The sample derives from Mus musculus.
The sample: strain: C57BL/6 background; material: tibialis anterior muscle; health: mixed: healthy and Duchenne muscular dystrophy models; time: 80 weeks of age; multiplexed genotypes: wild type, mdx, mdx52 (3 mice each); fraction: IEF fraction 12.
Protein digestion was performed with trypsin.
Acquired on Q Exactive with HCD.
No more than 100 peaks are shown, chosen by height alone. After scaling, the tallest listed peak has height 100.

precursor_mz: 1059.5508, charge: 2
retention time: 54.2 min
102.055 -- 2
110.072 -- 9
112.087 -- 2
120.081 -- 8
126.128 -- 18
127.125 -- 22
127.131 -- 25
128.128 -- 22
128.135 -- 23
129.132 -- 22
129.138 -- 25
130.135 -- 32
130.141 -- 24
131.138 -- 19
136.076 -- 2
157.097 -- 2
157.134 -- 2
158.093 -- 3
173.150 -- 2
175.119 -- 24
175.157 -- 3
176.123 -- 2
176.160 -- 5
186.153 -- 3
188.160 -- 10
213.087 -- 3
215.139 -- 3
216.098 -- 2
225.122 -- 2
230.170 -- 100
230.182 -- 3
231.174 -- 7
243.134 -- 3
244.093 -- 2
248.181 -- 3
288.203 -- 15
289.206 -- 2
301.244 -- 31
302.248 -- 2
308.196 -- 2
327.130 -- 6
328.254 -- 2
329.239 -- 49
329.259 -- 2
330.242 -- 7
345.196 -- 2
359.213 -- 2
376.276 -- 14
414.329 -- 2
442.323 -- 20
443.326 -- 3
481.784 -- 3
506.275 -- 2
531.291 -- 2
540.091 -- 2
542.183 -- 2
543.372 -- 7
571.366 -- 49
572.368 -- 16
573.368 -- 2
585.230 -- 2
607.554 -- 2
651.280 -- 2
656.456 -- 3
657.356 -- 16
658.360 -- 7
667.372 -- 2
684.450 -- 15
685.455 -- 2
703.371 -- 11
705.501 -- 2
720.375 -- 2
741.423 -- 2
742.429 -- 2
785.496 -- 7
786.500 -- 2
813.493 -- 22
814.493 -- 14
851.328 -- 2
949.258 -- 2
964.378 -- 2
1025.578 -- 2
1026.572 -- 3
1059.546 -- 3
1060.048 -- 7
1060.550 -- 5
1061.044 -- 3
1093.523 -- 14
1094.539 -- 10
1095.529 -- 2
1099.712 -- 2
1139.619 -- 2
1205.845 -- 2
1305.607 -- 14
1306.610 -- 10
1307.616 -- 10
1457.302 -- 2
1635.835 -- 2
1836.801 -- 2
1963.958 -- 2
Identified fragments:
mz,ion
102.055,imm E
112.087,imm R-17
120.081,imm F
126.128,tag reporter
127.125,tag reporter
127.131,tag reporter
128.128,tag reporter
128.135,tag reporter
129.132,tag reporter
129.138,tag reporter
130.135,tag reporter
130.141,tag reporter
131.138,tag reporter
158.093,y1-17
175.119,y1
176.123,y1 iso1
213.087,int. PD
215.139,int. LE-28
216.098,int. TN
225.122,int. LE-18
230.170,tag ion
231.174,tag ion iso1
243.134,int. LE
244.093,int. NE
288.203,y2
289.206,y2 iso1
301.244,a1
302.248,a1 iso1
327.130,int. PDN
329.239,b1
330.242,b1 iso1
414.329,a2
442.323,b2
443.326,b2 iso1
531.291,y4
543.372,a3
571.366,b3
572.368,b3 iso1
573.368,b3 iso2
656.456,a4
684.450,b4
685.455,b4 iso1
703.371,y6
785.496,a5
786.500,a5 iso1
813.493,b5
814.493,b5 iso1
1025.578,b7
1059.546,p^2+
1093.523,y9
1139.619,b8
1305.607,y11
1306.610,y11 iso1
1307.616,y11 iso2
Candidates:
1. [TMT6plex]-VLELEPDNFEATNELR, very high, 99%
Modified residues: a TMT 6/10/11-plex tag on the N-terminus
Elemental formula: C90[13C]4H149N22[15N]O32
Precursor mass error: +1.3 ppm
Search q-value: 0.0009
From protein: RNA polymerase II-associated protein 3 (Rpap3, Q9D706)
Residues: 228-243
Species: Mus musculus
Neutral mass: 2117.087 Da